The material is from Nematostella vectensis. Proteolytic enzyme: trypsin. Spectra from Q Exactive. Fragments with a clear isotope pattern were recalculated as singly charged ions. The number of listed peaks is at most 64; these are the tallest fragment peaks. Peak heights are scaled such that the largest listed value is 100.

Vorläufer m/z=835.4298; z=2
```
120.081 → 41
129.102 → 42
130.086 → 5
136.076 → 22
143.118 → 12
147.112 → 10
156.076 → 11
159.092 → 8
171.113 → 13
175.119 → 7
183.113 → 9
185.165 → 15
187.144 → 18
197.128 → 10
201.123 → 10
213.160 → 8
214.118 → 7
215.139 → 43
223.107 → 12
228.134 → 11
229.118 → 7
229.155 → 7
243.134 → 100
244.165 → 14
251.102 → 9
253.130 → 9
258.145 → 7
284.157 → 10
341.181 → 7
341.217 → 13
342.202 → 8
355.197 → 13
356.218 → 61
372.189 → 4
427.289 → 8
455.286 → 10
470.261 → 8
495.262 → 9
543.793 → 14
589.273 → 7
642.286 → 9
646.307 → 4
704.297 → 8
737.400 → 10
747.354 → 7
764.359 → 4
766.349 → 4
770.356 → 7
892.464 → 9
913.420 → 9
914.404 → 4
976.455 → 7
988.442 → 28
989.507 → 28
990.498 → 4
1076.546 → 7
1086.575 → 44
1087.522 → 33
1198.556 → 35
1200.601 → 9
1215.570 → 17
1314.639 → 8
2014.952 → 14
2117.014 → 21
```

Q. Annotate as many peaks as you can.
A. 223.107 y2+ +FG, 589.273 y6+, 704.297 y7+ +D, 988.442 y10+ +GQV, 1087.522 y11+ +V, 1215.570 y12+ +Q, 1314.639 y13+ +V, 243.134 b2+ +LE, 356.218 b3+ +L, 455.286 b4+ +V, 913.420 y9-H2O+, 914.404 y9-NH3+, 1198.556 y12-NH3+, 215.139 a2+, 427.289 a4+, 185.165 internal LV-CO, 213.160 internal LV, 228.134 internal VQ, 341.217 internal LVQ, 342.202 internal ELV, 470.261 internal ELVQ, 120.081 immonium F

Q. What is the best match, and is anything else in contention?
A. LELVQVGQVDHGTAFG - confident

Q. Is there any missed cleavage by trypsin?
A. No site was missed.

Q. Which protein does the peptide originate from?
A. VOC domain-containing protein (NEMVEDRAFT_v1g179620, A7RM33), residues 181 to 196.